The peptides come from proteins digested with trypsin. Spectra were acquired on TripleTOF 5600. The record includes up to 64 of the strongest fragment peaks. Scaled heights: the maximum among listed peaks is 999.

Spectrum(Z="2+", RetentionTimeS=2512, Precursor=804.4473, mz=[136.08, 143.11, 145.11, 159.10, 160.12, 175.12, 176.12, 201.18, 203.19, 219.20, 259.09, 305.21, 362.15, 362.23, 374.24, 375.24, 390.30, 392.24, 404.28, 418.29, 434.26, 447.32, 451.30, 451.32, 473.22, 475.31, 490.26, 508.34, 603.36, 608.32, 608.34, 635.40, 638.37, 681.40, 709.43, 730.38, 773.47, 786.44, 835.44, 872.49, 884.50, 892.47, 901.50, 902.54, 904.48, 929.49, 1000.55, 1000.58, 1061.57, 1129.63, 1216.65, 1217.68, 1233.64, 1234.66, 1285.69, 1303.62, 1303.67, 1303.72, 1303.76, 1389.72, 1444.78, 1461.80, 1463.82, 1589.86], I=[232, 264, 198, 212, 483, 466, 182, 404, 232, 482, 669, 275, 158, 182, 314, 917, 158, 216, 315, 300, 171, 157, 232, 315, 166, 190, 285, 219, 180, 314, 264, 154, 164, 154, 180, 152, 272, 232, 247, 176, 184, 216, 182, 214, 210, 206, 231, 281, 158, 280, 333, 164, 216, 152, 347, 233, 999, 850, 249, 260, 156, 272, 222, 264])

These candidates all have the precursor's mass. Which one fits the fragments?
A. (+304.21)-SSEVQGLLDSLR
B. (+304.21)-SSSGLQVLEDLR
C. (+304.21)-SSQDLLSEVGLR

(A)
b and y ions that find a matching peak: 13 for A, 5 for B and 5 for C.

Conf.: very strong, 99%
Labelled peaks:
y1: 175.12
y3: 375.24
b1: 392.24
y4: 490.26
y5: 603.36
b3: 608.32
b5: 835.44
y8-NH3: 884.50
b6: 892.47
y8: 901.50
y9: 1000.58
y10: 1129.63
y11: 1216.65
b9: 1233.64
b10-NH3: 1303.67